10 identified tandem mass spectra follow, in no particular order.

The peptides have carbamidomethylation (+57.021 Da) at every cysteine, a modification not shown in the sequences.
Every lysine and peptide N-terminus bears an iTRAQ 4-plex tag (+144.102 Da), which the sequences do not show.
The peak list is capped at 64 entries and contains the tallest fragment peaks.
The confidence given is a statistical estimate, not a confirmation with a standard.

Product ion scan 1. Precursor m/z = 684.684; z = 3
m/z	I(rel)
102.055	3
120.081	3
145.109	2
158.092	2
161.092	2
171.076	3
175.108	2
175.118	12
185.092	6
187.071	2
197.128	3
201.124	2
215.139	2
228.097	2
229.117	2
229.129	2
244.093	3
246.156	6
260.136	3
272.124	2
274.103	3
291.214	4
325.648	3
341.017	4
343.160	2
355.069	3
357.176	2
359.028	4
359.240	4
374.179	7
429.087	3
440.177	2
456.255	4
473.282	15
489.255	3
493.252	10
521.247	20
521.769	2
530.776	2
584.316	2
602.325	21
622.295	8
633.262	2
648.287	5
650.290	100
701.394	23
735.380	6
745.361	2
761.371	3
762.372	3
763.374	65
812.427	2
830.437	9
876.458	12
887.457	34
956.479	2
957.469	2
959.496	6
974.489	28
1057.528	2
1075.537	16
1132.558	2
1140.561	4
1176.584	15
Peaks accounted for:
- 175.118: y1
- 246.156: y2
- 359.240: y3
- 473.282: y4
- 602.325: y5
- 701.394: y6
- 830.437: y7
- 887.457: y8
- 974.489: y9
- 1075.537: y10
- 1176.584: y11
- 260.136: b1
- 374.179: b2
- 521.247: b3
- 650.290: b4
- 763.374: b5
- 876.458: b6
- 158.092: y1-NH3
- 229.129: y2-NH3
- 456.255: y4-NH3
- 584.316: y5-H2O
- 812.427: y7-H2O
- 956.479: y9-H2O
- 957.469: y9-NH3
- 1057.528: y10-H2O
- 633.262: b4-NH3
- 745.361: b5-H2O
- 959.496: b7-H2O
- 493.252: a3
- 622.295: a4
- 735.380: a5
- 187.071: internal GE
- 197.128: internal IT-H2O
- 201.124: internal EV-CO
- 215.139: internal IT
- 229.117: internal EV
- 244.093: internal EN
- 274.103: internal SGE
- 343.160: internal VEN
- 357.176: internal ENL
- 102.055: imm. E
- 120.081: imm. F
- 145.109: intact tag
First choice: DNFEIITTSGEVENLAR - 0.99
Source protein: Glycerol kinase 2 (Gk2, Q9WU65)
Protein positions: 334-350
Taxon: Mus musculus
Order not shown by the fragments: none

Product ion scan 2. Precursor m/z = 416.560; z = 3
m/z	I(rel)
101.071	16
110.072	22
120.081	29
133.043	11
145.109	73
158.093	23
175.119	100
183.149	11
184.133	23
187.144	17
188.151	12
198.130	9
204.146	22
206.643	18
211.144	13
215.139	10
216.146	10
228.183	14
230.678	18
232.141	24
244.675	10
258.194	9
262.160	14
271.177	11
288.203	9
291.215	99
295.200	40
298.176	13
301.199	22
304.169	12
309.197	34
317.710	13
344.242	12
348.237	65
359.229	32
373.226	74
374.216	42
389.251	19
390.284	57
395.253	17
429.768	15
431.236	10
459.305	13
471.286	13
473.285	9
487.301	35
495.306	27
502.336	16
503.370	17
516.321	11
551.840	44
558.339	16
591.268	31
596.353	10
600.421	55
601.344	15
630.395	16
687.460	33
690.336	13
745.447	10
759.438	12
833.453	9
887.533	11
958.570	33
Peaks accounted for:
- 175.119: y1
- 431.236: y3
- 591.268: y4
- 690.336: y5
- 374.216: b2
- 487.301: b3
- 558.339: b4
- 158.093: y1-NH3
- 459.305: a3
- 101.071: imm. Q
- 133.043: imm. C(cam)
- 145.109: intact tag
First choice: TQLAVCQQR - 0.99
Source protein: Peptidyl-prolyl cis-trans isomerase FKBP4 (Fkbp4, P30416)
Protein positions: 391-399
Taxon: Mus musculus
Order not shown by the fragments: T1-Q2

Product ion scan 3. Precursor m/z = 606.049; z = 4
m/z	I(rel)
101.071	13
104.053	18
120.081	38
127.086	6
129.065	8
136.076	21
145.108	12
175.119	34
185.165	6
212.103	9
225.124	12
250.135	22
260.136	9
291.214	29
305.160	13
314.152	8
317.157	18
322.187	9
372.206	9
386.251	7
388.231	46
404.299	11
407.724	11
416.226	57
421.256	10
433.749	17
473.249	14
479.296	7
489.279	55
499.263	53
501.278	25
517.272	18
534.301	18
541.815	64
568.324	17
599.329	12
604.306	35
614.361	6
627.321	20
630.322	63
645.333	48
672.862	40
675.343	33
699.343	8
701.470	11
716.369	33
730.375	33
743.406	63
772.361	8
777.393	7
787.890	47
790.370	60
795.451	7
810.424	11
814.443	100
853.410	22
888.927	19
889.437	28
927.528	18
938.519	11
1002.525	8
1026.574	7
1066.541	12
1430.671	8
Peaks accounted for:
- 175.119: y1
- 322.187: y2
- 421.256: y3
- 568.324: y4
- 810.424: y6
- 541.815: y7²⁺
- 599.329: y8²⁺
- 672.862: y9²⁺
- 730.375: y10²⁺
- 787.890: y11²⁺
- 853.410: y12²⁺
- 888.927: y13²⁺
- 260.136: b1
- 317.157: b2
- 416.226: b3
- 517.272: b4
- 645.333: b5
- 716.369: b6
- 305.160: y2-NH3
- 499.263: b4-H2O
- 627.321: b5-H2O
- 699.343: b6-NH3
- 388.231: a3
- 489.279: a4
- 101.071: imm. Q
- 104.053: imm. M
- 120.081: imm. F
- 145.108: intact tag
First choice: DGVTQAMDDFDKNQFVFR - 0.99
Source protein: Ciliary microtubule inner protein 2A (Cimip2a, Q9D4K5)
Protein positions: 238-255
Taxon: Mus musculus
Order not shown by the fragments: N13-Q14

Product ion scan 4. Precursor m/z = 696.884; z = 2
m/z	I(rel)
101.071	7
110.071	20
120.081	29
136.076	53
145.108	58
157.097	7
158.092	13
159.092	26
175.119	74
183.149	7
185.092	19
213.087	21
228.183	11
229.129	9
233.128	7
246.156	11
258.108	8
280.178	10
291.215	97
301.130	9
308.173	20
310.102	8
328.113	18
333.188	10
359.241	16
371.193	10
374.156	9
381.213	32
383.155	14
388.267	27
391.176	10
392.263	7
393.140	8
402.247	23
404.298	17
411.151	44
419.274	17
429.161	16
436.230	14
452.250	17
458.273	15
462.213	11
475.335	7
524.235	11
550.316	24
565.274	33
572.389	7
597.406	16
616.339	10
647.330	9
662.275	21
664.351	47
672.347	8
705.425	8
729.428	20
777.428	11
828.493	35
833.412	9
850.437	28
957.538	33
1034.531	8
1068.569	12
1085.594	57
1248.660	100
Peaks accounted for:
- 175.119: y1
- 246.156: y2
- 359.241: y3
- 616.339: y5
- 729.428: y6
- 828.493: y7
- 957.538: y8
- 1085.594: y9
- 308.173: b1
- 436.230: b2
- 565.274: b3
- 777.428: b5
- 1034.531: b7
- 158.092: y1-NH3
- 229.129: y2-NH3
- 1068.569: y9-NH3
- 280.178: a1
- 371.193: internal IQE
- 101.071: imm. Q
- 136.076: imm. Y
- 145.108: intact tag
First choice: YQEVIQELAR - 0.99
Source protein: Zinc finger FYVE domain-containing protein 26 (Zfyve26, Q5DU37)
Protein positions: 864-873
Taxon: Mus musculus
Order not shown by the fragments: Q6-E7

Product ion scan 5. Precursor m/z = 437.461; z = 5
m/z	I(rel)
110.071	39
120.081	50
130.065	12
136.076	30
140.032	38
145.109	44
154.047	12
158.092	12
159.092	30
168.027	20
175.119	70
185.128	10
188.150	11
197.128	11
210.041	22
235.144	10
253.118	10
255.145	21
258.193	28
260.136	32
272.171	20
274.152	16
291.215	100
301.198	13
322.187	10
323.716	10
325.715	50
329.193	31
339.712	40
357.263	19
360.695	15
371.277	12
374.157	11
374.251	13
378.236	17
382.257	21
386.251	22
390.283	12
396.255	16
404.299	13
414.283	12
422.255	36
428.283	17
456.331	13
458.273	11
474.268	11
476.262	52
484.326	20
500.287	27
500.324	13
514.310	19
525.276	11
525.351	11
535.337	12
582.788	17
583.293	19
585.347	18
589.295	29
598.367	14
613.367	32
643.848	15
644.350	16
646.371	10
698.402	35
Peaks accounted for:
- 175.119: y1
- 272.171: y2
- 329.193: y3
- 476.262: y4
- 646.371: y6
- 339.712: b3²⁺
- 396.255: b4²⁺
- 158.092: y1-NH3
- 255.145: y2-NH3
- 110.071: imm. H
- 120.081: imm. F
- 145.109: intact tag
First choice: KNFLTAAIRPHGIFGPR - 0.90
Source protein: Sterol-4-alpha-carboxylate 3-dehydrogenase, decarboxylating (Nsdhl, Q9R1J0)
Protein positions: 180-196
Taxon: Mus musculus
Order not shown by the fragments: K1-F3, T5-H11, G12-I13

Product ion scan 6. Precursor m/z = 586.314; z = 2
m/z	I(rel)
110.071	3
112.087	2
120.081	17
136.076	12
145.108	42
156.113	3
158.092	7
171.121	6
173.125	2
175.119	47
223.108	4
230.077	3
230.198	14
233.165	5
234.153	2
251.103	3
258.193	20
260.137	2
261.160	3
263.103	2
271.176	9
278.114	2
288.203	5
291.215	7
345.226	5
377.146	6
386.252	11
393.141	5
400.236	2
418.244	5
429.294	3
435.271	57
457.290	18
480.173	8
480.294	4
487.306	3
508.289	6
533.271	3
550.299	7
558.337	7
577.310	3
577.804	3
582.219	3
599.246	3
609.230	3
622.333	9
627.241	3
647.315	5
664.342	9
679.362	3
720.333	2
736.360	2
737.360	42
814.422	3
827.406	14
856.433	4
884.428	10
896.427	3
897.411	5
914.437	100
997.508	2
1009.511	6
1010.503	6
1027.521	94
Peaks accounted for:
- 175.119: y1
- 288.203: y2
- 435.271: y3
- 550.299: y4
- 664.342: y5
- 827.406: y6
- 914.437: y7
- 258.193: b1
- 345.226: b2
- 508.289: b3
- 622.333: b4
- 737.360: b5
- 884.428: b6
- 997.508: b7
- 158.092: y1-NH3
- 271.176: y2-NH3
- 418.244: y3-NH3
- 533.271: y4-NH3
- 647.315: y5-NH3
- 896.427: y7-H2O
- 897.411: y7-NH3
- 720.333: b5-NH3
- 230.198: a1
- 480.294: a3
- 856.433: a6
- 577.310: p-H2O²⁺
- 577.804: p-NH3²⁺
- 223.108: internal SY-CO
- 230.077: internal ND
- 233.165: internal FL-CO
- 251.103: internal SY
- 261.160: internal FL
- 263.103: internal DF
- 278.114: internal YN
- 377.146: internal NDF
- 393.141: internal YND
- 480.173: internal SYND
- 112.087: imm. R-NH3
- 120.081: imm. F
- 136.076: imm. Y
- 145.108: intact tag
First choice: ISYNDFLR - 0.99
Source protein: EF-hand calcium-binding domain-containing protein 6 (Efcab6, Q6P1E8)
Protein positions: 1505-1512
Taxon: Mus musculus
Order not shown by the fragments: none

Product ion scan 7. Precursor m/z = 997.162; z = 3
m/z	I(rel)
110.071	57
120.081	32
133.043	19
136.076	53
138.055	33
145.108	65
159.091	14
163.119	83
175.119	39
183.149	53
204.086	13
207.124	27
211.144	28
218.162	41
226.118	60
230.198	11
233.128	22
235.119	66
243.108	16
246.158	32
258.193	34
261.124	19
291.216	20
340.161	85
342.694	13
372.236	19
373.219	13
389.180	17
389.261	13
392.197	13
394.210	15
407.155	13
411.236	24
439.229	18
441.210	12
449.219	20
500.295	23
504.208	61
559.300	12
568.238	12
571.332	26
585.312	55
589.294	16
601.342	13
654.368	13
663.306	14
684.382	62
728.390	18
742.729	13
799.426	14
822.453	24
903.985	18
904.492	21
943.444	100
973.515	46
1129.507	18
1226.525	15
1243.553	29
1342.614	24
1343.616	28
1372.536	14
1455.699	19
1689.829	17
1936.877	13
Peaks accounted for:
- 175.119: y1
- 943.444: y7
- 1129.507: y9
- 1243.553: y10
- 1342.614: y11
- 1455.699: y12
- 1689.829: y14
- 246.158: b1
- 585.312: b4
- 684.382: b5
- 1226.525: y10-NH3
- 663.306: y11-NH3²⁺
- 218.162: a1
- 340.161: internal PQN
- 389.180: internal PYQ
- 407.155: internal YQD
- 439.229: internal PQNV
- 504.208: internal PYQD
- 110.071: imm. H
- 120.081: imm. F
- 133.043: imm. C(cam)
- 136.076: imm. Y
- 145.108: intact tag
- 1343.616: y11 iso1
First choice: TPQNVPYQDLPHLVNADGQYLFCR - 0.90
Source protein: Monoglyceride lipase (Mgll, O35678)
Protein positions: 10-33
Taxon: Mus musculus
Order not shown by the fragments: P2-N4, P6-L10, P11-H12, A16-D17, G18-C23

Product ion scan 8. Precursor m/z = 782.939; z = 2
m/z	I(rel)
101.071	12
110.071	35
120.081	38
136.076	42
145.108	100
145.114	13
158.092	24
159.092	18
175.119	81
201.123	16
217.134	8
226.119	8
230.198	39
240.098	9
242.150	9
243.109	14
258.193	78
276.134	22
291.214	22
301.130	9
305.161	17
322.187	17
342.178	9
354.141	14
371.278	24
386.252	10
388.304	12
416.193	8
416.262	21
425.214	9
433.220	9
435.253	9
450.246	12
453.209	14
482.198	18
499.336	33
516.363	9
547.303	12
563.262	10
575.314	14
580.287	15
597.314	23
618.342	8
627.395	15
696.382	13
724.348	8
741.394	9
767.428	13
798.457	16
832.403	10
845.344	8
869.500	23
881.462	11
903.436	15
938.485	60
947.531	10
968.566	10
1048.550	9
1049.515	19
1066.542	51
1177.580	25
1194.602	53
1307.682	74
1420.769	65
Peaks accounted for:
- 175.119: y1
- 322.187: y2
- 450.246: y3
- 597.314: y4
- 696.382: y5
- 881.462: y7
- 938.485: y8
- 1066.542: y9
- 1194.602: y10
- 1307.682: y11
- 258.193: b1
- 371.278: b2
- 499.336: b3
- 627.395: b4
- 798.457: b6
- 869.500: b7
- 968.566: b8
- 158.092: y1-NH3
- 305.161: y2-NH3
- 433.220: y3-NH3
- 580.287: y4-NH3
- 1049.515: y9-NH3
- 1177.580: y10-NH3
- 230.198: a1
- 242.150: internal LQ
- 243.109: internal GNA
- 276.134: internal FQ
- 342.178: internal GNAV
- 101.071: imm. Q
- 120.081: imm. F
- 145.108: intact tag
First choice: LLQQGNAVFQFR - 0.99
Source protein: Dolichol kinase (Dolk, Q8R2Y3)
Protein positions: 61-72
Taxon: Mus musculus
Order not shown by the fragments: none

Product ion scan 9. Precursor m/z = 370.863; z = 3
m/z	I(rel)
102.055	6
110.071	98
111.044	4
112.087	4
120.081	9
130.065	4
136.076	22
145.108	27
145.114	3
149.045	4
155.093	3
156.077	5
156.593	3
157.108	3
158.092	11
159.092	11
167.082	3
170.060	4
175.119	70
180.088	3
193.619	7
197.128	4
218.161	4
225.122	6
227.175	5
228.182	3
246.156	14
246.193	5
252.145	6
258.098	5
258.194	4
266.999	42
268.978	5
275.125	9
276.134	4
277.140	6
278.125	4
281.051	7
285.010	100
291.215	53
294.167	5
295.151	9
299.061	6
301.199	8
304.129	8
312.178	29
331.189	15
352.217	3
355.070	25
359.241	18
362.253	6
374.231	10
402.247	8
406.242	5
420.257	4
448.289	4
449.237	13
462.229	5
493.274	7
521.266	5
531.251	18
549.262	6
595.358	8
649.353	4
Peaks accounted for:
- 175.119: y1
- 312.178: y2
- 156.593: y2²⁺
- 449.237: y3
- 225.122: y3²⁺
- 649.353: y5
- 331.189: b1
- 462.229: b2
- 549.262: b3
- 157.108: y1-H2O
- 158.092: y1-NH3
- 294.167: y2-H2O
- 295.151: y2-NH3
- 531.251: b3-H2O
- 521.266: a3
- 110.071: imm. H
- 112.087: imm. R-NH3
- 159.092: imm. W
- 145.108: intact tag
First choice: WMSLHHR - 0.99
Source protein: Platelet-activating factor acetylhydrolase IB subunit alpha1 (Pafah1b3, Q61205)
Protein positions: 24-30
Taxon: Mus musculus
Order not shown by the fragments: none

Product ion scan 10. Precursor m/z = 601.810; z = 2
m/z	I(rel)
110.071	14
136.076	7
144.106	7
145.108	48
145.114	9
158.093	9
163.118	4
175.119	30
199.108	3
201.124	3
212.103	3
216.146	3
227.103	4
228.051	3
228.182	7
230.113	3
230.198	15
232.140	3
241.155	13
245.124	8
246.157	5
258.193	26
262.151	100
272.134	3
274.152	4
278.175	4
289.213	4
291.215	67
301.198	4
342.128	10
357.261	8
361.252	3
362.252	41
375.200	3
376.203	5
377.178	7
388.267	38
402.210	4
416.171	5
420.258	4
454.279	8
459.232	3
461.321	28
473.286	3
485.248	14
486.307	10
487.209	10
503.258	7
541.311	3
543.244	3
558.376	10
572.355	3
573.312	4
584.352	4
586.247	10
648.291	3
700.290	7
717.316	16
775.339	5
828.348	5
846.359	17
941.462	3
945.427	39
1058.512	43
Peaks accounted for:
- 175.119: y1
- 262.151: y2
- 377.178: y3
- 717.316: y6
- 846.359: y7
- 945.427: y8
- 258.193: b1
- 357.261: b2
- 486.307: b3
- 941.462: b7
- 158.093: y1-NH3
- 245.124: y2-NH3
- 586.247: y5-NH3
- 700.290: y6-NH3
- 828.348: y7-H2O
- 230.198: a1
- 342.128: internal PED
- 145.108: intact tag
First choice: IVENPEDSR - 0.99
Source protein: Small ribosomal subunit protein uS15m (Mrps15, Q9DC71)
Protein positions: 116-124
Taxon: Mus musculus
Order not shown by the fragments: N4-E6

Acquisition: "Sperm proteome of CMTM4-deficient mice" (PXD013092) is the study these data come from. Sample origin: Mus musculus. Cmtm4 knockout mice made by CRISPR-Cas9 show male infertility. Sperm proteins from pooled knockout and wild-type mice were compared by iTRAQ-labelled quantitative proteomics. Conditions of this sample: material: sperm; itraq mix: Cmtm4 knockout and wild type. The digest was prepared with trypsin. The instrument in this experiment was Q Exactive.